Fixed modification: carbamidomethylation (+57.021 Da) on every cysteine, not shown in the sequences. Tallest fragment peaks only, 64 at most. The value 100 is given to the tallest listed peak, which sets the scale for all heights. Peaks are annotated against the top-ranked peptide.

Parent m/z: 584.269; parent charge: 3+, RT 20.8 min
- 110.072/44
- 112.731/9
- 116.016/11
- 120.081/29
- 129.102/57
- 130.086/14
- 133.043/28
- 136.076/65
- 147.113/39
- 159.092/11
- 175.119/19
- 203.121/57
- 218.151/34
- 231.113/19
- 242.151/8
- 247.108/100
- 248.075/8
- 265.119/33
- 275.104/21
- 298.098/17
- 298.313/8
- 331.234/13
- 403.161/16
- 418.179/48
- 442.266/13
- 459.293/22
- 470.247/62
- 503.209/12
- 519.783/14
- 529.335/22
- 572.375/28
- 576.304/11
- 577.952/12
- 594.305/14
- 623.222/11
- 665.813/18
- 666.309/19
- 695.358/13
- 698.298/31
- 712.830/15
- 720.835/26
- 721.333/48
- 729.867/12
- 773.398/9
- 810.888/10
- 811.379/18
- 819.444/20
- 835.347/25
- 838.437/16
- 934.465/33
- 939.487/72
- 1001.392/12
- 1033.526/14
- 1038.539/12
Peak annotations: 110.072: immonium H, 129.102: y1-H2O, 130.086: y1-NH3, 133.043: immonium C(cam), 136.076: immonium Y, 147.113: y1, 218.151: y2, 265.119: a2, 275.104: b2-H2O, 331.234: y3, 403.161: b3-H2O, 442.266: y4-NH3, 459.293: y4, 572.375: y5, 665.813: y11++, 666.309: y11++ isotope, 720.835: y12-H2O++, 721.333: y12-NH3++, 811.379: y13++, 819.444: y7, 934.465: y8, 1001.392: b8-H2O, 1033.526: y9
Peptide: EYQCHVDSCLQLAK
Conf.: 99%
Competing matches: -
Chemical formula: C73H115N21O25S2
Theoretical neutral mass: 1749.7814 Da
Intensity explained: 47%
Backbone bonds with an ion: 10 of 13
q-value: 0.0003
Source protein: BRCA1-A complex subunit RAP80 (UIMC1, Q96RL1)
Position in protein: 574-587
Order not fixed by the main ion series: Y2-Q3, C4-H5, S8-C9

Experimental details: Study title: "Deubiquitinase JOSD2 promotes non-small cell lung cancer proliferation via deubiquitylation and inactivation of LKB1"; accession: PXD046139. The biological source of the sample is Homo sapiens. The proteins had been digested by trypsin. MS2 spectra: HCD, acquired on Q Exactive Plus.